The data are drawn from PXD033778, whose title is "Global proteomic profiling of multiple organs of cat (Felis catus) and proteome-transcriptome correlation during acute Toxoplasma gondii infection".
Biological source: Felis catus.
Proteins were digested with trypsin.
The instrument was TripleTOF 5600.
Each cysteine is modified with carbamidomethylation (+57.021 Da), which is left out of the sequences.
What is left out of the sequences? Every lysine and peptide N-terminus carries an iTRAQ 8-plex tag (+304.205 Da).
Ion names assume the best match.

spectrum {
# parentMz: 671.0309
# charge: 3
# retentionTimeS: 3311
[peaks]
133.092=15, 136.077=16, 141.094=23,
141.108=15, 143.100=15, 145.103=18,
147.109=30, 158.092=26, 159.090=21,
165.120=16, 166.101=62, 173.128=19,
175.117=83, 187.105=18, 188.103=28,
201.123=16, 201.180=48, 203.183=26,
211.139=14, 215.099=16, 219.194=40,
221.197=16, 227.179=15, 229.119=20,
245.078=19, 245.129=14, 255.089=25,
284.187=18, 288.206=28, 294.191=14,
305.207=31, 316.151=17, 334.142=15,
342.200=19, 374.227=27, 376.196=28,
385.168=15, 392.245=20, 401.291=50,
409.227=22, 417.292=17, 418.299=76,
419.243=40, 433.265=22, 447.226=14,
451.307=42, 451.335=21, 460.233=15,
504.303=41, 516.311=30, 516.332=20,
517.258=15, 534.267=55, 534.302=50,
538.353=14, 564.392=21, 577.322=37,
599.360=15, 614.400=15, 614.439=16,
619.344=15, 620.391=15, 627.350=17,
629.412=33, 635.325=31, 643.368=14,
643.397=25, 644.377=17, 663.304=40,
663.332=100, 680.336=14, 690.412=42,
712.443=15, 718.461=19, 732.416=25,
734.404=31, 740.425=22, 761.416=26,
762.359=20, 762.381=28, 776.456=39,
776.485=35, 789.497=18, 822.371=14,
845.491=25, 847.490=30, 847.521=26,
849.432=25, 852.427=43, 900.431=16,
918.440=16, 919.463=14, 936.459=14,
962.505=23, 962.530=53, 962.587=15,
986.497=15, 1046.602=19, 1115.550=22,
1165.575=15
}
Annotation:
m/z 175.117: y1+
m/z 288.206: y2+
m/z 401.291: y3+
m/z 516.311: y4+
m/z 776.456: y6+
m/z 847.490: y7+
m/z 962.530: y8+
m/z 663.332: b3+
m/z 762.381: b4+
m/z 849.432: b5+
m/z 936.459: b6+
m/z 158.092: y1-NH3+
m/z 517.258: b2-NH3+
m/z 918.440: b6-H2O+
m/z 635.325: a3+
m/z 316.151: EVS internal
m/z 334.142: DAF internal
m/z 342.200: LDL internal
m/z 447.226: LDAF internal
Peptide matches:
1. NDEVSSLDAFLDLIR (prob. 99%)
Molecular formula: C81[13C]7H143N22[15N]O30 | Mass error: +6.6 ppm | Explained intensity: 25% | Protein: Amino acid transporter (SLC1A2, Q9BDJ1)